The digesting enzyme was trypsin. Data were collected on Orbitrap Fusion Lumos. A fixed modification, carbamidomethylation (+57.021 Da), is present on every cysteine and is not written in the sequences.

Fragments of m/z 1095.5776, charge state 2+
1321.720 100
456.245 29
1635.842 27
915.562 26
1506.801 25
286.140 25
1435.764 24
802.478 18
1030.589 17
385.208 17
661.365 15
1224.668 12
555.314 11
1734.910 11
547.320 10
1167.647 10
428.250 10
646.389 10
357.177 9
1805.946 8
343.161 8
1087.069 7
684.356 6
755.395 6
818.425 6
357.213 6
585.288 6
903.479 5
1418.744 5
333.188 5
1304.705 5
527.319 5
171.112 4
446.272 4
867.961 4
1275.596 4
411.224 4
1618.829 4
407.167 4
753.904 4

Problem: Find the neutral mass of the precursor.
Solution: 2189.141 Da, found by subtracting 1.00728 from the m/z and multiplying the difference by 2.

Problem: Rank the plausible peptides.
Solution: GDIVAVEANPGHDIGVVTLTGR
Confidence: very high, 99%

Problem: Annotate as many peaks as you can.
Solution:
  171.112 int(VA)
  286.140 b3
  333.188 y3
  357.213 a4
  385.208 b4
  407.167 int(PGHD)
  428.250 a5
  446.272 y4
  456.245 b5
  527.319 a6
  547.320 y5
  555.314 b6
  646.389 y6
  661.365 y13++
  684.356 b7
  753.904 y15++
  755.395 b8
  802.478 y8
  818.425 y16++
  867.961 y17++
  903.479 y18++
  915.562 y9
  1030.589 y10
  1087.069 precursor-NH3++
  1167.647 y11
  1224.668 y12
  1275.596 b13
  1304.705 y13-NH3
  1321.720 y13
  1418.744 y14-NH3
  1435.764 y14
  1506.801 y15
  1618.829 y16-NH3
  1635.842 y16
  1734.910 y17
  1805.946 y18

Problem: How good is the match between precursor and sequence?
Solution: The calculated value is m/z 1095.5793, and the resulting error is -1.6 ppm.

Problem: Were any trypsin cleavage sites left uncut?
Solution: Zero.